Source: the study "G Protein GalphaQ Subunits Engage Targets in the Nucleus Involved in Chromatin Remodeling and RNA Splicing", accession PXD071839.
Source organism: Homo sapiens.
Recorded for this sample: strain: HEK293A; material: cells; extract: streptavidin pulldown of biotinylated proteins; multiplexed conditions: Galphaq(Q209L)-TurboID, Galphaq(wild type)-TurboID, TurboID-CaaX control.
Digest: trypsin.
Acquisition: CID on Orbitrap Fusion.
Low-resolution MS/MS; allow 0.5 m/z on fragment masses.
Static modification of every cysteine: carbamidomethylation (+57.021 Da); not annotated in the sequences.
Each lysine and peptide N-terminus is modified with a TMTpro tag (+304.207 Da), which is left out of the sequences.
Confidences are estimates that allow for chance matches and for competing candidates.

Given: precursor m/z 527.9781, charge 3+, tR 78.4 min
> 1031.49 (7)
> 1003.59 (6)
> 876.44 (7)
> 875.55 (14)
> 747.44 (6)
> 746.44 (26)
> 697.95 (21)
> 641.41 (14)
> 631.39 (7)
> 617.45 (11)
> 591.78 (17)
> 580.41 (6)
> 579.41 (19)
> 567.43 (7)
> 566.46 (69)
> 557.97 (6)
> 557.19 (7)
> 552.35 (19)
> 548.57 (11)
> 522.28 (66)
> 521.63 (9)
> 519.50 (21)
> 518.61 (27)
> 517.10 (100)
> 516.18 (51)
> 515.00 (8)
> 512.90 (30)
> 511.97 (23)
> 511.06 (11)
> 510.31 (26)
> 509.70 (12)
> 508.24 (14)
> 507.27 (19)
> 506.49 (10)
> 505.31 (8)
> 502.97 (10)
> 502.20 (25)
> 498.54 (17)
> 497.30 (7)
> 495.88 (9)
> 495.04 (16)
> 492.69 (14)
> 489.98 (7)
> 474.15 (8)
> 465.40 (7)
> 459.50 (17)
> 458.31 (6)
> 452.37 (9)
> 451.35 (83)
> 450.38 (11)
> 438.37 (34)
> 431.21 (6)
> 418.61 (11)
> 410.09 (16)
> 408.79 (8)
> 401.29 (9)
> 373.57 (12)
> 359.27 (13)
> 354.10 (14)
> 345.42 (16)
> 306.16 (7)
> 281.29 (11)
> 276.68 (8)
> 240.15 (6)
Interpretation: LQAEEQQK [almost certain, 99%]
Mods: only the fixed ones
Calculated monoisotopic mass: 1580.9019 Da
Mass error: +6.7 ppm
Species: Homo sapiens
Precursor neutral mass: 1580.912 Da
Order not fixed by the main ion series: L1-A3
Peak assignments:
| m/z | ion |
|---|---|
| 451.35 | y1 |
| 579.41 | y2 |
| 617.45 | b3 |
| 746.44 | b4 |
| 875.55 | b5 |
| 438.37 | b5^2+ |
| 1003.59 | b6 |
| 502.20 | b6^2+ |
| 566.46 | b7^2+ |
| 522.28 | p-H2O^3+ |
| 452.37 | y1 isotope |
| 580.41 | y2 isotope |
| 747.44 | b4 isotope |
| 876.44 | b5 isotope |